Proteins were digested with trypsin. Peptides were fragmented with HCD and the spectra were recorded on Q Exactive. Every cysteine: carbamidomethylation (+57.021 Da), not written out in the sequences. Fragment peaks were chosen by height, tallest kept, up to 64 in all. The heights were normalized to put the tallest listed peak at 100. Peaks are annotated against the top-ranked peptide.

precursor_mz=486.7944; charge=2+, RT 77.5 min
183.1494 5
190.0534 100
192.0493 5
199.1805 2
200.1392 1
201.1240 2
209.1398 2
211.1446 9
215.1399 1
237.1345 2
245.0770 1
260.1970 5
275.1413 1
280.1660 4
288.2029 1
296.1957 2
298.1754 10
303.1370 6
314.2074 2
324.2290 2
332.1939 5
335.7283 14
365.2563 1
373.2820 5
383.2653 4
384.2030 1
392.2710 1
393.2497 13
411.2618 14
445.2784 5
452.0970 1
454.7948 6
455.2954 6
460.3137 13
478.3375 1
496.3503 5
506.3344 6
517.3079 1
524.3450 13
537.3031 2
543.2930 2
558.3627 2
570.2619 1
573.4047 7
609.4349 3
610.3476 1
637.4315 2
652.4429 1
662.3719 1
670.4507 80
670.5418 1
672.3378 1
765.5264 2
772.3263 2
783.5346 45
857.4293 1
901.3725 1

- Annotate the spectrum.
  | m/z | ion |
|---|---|
| 260.1970 | y2 |
| 373.2820 | y3 |
| 460.3137 | y4 |
| 670.4507 | y6 |
| 335.7283 | y6^2 |
| 783.5346 | y7 |
| 392.2710 | y7^2 |
| 190.0534 | b1 |
| 303.1370 | b2 |
| 652.4429 | y6-H2O |
| 765.5264 | y7-H2O |
| 383.2653 | y7-H2O^2 |
| 275.1413 | a2 |
| 454.7948 | parent-CH4SO^2 |
| 183.1494 | int(LP-CO) |
| 201.1240 | int(LS) |
| 211.1446 | int(LP) |
| 280.1660 | int(PLS-H2O) |
| 296.1957 | int(LSL-H2O) |
| 298.1754 | int(PLS) |
| 314.2074 | int(LSL) |
| 324.2290 | int(LPL) |
| 411.2618 | int(LPLS) |
| 524.3450 | int(PLSLL) |
| 455.2954 | parent-CH4SO^2 13C |

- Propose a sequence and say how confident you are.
  (ac)-M(ox)LPLSLLK
P(correct): 99%

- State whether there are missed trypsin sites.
  Count: 0.

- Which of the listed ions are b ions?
  b1 and b2.

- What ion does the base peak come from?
  The m/z 190.0534 peak is b1, meaning the first residue (M), charge 1+.